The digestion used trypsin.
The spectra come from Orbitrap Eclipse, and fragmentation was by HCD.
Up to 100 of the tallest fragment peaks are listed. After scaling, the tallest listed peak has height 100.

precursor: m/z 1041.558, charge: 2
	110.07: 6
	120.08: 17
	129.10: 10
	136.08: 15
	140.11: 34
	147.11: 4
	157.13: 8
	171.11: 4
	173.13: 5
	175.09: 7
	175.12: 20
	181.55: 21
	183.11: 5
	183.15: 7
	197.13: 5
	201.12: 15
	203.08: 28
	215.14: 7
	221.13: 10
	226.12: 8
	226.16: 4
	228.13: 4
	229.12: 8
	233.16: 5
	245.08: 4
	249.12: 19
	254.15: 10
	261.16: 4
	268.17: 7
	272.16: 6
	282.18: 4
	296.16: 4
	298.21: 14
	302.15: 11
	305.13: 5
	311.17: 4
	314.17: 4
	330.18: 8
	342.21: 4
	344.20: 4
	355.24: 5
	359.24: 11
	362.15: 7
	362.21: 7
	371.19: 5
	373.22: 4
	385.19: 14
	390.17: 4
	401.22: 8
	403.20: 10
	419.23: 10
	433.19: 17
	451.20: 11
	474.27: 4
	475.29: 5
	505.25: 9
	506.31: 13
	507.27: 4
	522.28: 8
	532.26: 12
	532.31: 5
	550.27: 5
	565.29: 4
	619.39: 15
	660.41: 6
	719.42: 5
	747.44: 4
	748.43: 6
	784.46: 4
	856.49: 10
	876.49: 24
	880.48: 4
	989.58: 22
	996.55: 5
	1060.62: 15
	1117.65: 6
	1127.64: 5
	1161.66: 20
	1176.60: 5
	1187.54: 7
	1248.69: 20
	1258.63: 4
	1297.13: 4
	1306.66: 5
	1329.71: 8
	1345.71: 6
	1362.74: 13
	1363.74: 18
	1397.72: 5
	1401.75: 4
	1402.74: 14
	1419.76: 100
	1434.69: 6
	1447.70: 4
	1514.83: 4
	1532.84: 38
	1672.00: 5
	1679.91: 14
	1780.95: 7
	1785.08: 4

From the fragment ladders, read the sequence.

The 2+ precursor at m/z 1041.558 corresponds to a neutral mass of 2081.101 Da.

y series (read from the C-terminus; start 19.018, water plus a proton):
y1 175.12: +156.10 = R
y? 359.24: +184.12 = tentatively A + L/I, order unknown
y? 506.31: +147.07 = F
y? 619.39: +113.08 = L/I
y? 748.43: +129.04 = E
y? 876.49: +128.06 = Q
y? 989.58: +113.09 = L/I
y? 1060.62: +71.04 = A
y? 1161.66: +101.04 = T
y? 1248.69: +87.03 = S
y? 1362.74: +114.05 = N
y? 1419.76: +57.02 = G
y? 1532.84: +113.08 = L/I
y? 1679.91: +147.07 = F
y? 1780.95: +101.04 = T
How far from the last y ion to MH+? 301.16 = a stretch of undetermined residues

b series, read from the N-terminus, starting from a proton (1.007):
b2 203.08: +202.07 = tentatively A + M, or D + S, order unknown
b3 302.15: +99.07 = V
b4 403.20: +101.05 = T
b5 550.27: +147.07 = F

Together the steps give <gap 202.07>VTFLGNSTALQELF<gap 184.12>R, with each open stretch written as its mass. L = Leu or Ile.

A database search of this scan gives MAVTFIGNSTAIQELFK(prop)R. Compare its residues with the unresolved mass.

The gap of 202.07 is MA, calculated 202.078.
The gap of 184.12 is K(prop), calculated 184.121.
Whole peptide: calculated 2081.098 Da, measured 2081.101.

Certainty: highly likely
Ions assigned: 175.12: y1, 359.24: y2, 506.31: y3, 619.39: y4, 748.43: y5, 876.49: y6, 989.58: y7, 1060.62: y8, 1161.66: y9, 1248.69: y10, 1362.74: y11, 1419.76: y12, 1532.84: y13, 1679.91: y14, 1780.95: y15, 203.08: b2, 302.15: b3, 403.20: b4, 550.27: b5, 342.21: y2-NH3, 1345.71: y11-NH3, 1401.75: y12-H2O, 1402.74: y12-NH3, 1514.83: y13-H2O, 385.19: b4-H2O, 532.26: b5-H2O, 175.09: a2, 522.28: a5, 171.11: int(AV), 173.13: int(VT-CO), 183.11: int(VT-H2O), 201.12: int(VT), 221.13: int(TF-CO), 233.16: int(FI-CO), 249.12: int(TF), 254.15: int(AVT-H2O), 261.16: int(FI), 272.16: int(AVT), 344.20: int(TFI-H2O), 362.21: int(TFI), 371.19: int(IQE), 419.23: int(AVTF), 120.08: immonium F, 1363.74: y11 13C